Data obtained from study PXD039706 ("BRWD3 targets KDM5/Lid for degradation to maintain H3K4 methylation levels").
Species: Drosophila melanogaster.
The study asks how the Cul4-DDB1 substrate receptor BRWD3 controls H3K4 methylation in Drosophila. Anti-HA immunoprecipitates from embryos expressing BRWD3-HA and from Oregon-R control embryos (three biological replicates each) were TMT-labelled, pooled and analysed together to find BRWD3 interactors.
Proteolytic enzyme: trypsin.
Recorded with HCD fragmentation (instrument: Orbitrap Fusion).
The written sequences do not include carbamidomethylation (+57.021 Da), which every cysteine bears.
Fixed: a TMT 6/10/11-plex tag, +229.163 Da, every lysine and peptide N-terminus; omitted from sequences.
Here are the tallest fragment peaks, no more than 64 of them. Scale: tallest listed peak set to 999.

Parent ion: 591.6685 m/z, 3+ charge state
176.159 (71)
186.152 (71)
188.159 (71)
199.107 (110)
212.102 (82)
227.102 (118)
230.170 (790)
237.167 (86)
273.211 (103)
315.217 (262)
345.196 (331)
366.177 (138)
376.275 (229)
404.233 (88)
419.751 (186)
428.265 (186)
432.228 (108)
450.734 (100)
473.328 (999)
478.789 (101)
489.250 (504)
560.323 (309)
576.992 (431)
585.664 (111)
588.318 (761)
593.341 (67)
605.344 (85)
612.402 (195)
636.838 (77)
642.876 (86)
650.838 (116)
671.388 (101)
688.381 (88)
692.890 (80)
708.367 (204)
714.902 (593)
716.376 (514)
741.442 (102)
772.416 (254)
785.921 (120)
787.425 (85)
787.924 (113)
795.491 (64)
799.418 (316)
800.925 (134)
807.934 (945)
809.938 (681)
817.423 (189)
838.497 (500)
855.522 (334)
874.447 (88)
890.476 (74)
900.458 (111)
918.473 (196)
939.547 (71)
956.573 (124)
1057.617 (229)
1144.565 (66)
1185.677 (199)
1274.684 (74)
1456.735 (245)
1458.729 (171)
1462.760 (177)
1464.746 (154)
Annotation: 199.107: internal TP; 227.102: internal PE; 230.170: intact tag; 237.167: y2 2+; 315.217: y3 2+; 345.196: b1; 376.275: y1; 404.233: a2; 419.751: y5-NH3 2+; 428.265: y5 2+; 432.228: b2; 473.328: y2; 478.789: y6 2+; 489.250: b3; 560.323: a4; 585.664: precursor-H2O 3+; 588.318: b4; 593.341: y8 2+; 612.402: y3-NH3; 642.876: y9 2+; 650.838: b10 2+; 671.388: y10 2+; 688.381: a5; 714.902: y11 2+; 716.376: b5; 741.442: y4-NH3; 799.418: b6-H2O; 817.423: b6; 838.497: y5-NH3; 855.522: y5; 890.476: a7; 900.458: b7-H2O; 918.473: b7; 939.547: y6-NH3; 956.573: y6; 1057.617: y7; 1144.565: b9; 1185.677: y8
Candidate peptides: {"DSGVQTTPERPK": 0.99}
Chemical formula: C70[13C]8H131N19[15N]2O25
Calculated mass: 1771.9834 Da
Explained intensity: 66%
Backbone bonds with an ion: 10 of 11
Measured neutral mass: 1771.984 Da
Stretches of unproven order: P8-E9